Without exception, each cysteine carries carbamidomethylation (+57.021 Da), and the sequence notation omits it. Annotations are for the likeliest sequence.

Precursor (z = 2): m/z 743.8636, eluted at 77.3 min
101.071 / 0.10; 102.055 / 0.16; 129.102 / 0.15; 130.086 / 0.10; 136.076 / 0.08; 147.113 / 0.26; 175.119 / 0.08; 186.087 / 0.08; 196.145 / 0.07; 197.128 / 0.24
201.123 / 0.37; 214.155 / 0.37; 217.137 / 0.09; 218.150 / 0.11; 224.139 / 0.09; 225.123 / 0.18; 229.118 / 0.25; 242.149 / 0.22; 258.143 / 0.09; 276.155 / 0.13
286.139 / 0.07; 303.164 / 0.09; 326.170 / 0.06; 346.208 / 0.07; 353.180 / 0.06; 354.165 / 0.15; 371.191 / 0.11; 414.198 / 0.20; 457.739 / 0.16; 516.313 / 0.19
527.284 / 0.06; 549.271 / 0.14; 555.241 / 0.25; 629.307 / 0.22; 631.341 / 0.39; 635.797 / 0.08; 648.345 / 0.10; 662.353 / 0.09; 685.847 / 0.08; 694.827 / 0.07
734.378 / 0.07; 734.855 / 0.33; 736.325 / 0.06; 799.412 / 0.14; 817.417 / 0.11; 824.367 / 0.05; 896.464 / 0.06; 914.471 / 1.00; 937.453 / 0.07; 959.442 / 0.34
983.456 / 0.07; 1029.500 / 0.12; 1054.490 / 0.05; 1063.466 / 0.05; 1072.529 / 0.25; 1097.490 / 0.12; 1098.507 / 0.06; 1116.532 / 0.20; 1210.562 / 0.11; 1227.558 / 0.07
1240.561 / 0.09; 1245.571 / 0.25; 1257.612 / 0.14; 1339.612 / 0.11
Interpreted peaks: 914.471 is y_8, 631.341 is y_6, 214.155 is a_2, 201.123 is y_2-NH3, 734.855 is precursor-H2O^2, 147.113 is y_1, 555.241 is b_5-H2O, 1245.571 is y_11, 242.149 is b_2, 1116.532 is y_10, 414.198 is internal DGIQ, 516.313 is y_5, 225.123 is b_2-NH3, 102.055 is E immonium, 457.739 is y_8^2, 129.102 is y_1-H2O, 354.165 is b_3-NH3, 799.412 is y_7-H2O, 1029.500 is y_9, 371.191 is b_3, 817.417 is y_7, 218.150 is y_2, 130.086 is y_1-NH3, 101.071 is a_1, 224.139 is b_2-H2O, 346.208 is y_3, 286.139 is internal DGI, 1227.558 is y_11-H2O, 896.464 is y_8-H2O, 353.180 is b_3-H2O
Peptide call: QLESDPWDGIQAK
Probability: 99%
Mass error: +1.8 ppm | Intensity explained: 62% | Bond coverage: 10 of 12 | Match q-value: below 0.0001 | Measured neutral mass: 1485.713 Da | Residues the ladder does not order: Q1-L2, G9-I10
Likely also present: MLGEAGYDPYAAAR/2 at m/z 742.85, with 175.119 is y_1, 648.345 is y_6, 983.456 is y_9, 1054.490 is y_10, 1240.561 is y_12

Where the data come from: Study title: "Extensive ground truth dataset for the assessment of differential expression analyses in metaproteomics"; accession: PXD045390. Digestion: trypsin. Instrument: Orbitrap Exploris 480; fragmentation: HCD.